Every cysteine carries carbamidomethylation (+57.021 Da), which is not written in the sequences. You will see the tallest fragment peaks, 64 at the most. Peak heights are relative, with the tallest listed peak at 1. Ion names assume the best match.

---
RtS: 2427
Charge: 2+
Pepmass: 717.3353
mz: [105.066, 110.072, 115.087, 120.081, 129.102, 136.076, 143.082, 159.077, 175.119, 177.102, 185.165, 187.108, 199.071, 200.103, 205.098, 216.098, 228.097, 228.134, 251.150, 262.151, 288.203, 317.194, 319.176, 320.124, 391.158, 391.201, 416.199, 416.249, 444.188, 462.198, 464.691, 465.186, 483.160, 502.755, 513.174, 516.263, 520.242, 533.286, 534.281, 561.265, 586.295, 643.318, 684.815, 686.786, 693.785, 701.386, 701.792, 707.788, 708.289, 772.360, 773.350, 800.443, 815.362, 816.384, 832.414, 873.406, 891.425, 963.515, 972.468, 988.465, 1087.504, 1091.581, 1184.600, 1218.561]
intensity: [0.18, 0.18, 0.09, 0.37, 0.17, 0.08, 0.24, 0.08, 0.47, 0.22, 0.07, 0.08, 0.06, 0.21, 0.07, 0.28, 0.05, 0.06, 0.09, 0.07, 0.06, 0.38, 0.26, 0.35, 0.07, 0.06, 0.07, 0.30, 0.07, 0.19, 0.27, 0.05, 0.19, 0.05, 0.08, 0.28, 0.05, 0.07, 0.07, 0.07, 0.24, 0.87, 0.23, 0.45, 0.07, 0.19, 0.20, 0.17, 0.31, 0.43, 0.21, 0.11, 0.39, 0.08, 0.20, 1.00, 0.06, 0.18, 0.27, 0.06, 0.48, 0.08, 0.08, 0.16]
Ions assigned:
| m/z | ion |
|---|---|
| 115.087 | a2 |
| 120.081 | immonium F |
| 143.082 | b2 |
| 175.119 | y1 |
| 177.102 | internal GF-CO |
| 200.103 | b3 |
| 205.098 | internal GF |
| 317.194 | y3 |
| 320.124 | internal GFD |
| 444.188 | b5-H2O |
| 462.198 | b5 |
| 561.265 | b6 |
| 586.295 | y6 |
| 643.318 | y7 |
| 772.360 | y8 |
| 773.350 | b8-H2O |
| 873.406 | y9 |
| 972.468 | y10 |
| 1087.504 | y11 |
Top candidate: AAGFDVTEGPGDAAR
Estimated confidence: 99%
Modified residues: none | Precursor mass error: -1.6 ppm | Matched intensity: 49% | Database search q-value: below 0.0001 | Protein: Putative uroporphyrinogen-III synthase (Pden_1997, A1B3J5) | Position in protein: 88-102 | Protein's organism: Paracoccus denitrificans

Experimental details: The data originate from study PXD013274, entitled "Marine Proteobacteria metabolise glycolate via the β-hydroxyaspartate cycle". Sample organism: Paracoccus denitrificans PD1222. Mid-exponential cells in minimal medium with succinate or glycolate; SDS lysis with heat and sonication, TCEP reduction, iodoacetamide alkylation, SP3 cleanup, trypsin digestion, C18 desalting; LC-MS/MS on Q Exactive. Sample conditions: strain: PD1222; material: cells; time: mid-exponential phase; extract: SDS lysate, tryptic peptides (SP3). Cleavage enzyme: trypsin. Instrument used: Q Exactive.